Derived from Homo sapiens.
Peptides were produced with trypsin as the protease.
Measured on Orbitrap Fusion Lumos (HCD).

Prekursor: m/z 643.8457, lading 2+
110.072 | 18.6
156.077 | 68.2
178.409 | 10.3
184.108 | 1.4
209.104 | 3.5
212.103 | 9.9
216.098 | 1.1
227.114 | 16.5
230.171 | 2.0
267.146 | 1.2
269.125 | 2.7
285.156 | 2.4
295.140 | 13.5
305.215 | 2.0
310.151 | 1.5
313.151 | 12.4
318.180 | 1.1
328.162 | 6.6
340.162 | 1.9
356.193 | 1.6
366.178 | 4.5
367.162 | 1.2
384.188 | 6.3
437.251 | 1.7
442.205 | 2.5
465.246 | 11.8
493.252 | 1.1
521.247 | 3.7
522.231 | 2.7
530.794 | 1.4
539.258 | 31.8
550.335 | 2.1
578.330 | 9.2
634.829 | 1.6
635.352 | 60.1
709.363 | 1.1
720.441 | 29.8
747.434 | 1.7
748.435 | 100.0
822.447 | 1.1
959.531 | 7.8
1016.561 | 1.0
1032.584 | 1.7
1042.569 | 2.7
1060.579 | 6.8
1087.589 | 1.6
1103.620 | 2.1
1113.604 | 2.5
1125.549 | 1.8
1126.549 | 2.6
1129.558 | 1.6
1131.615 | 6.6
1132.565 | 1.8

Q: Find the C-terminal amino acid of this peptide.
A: Histidine (H).

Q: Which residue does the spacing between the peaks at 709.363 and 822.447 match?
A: For a gap of 113.084, the match is leucine or isoleucine (L/I), with residue mass 113.084.

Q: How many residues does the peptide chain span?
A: A total of 9 residues.

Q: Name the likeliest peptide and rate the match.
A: [+304.2071]-C[+57.0215]LGIPNTAH (99%)

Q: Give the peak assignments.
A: 110.072 H immonium, 156.077 y1, 184.108 int(PN-CO), 209.104 y2-H2O, 212.103 int(PN), 216.098 int(NT), 227.114 y2, 295.140 int(PNT-H2O), 305.215 whole tag, 310.151 y3-H2O, 313.151 int(PNT), 328.162 y3, 384.188 int(PNTA), 437.251 a1, 442.205 y4, 465.246 b1, 521.247 y5-H2O, 522.231 y5-NH3, 539.258 y5, 550.335 a2, 578.330 b2, 635.352 b3, 709.363 y7, 720.441 a4, 748.435 b4, 822.447 y8, 959.531 b6, 1032.584 a7, 1042.569 b7-H2O, 1060.579 b7, 1103.620 a8, 1113.604 b8-H2O, 1131.615 b8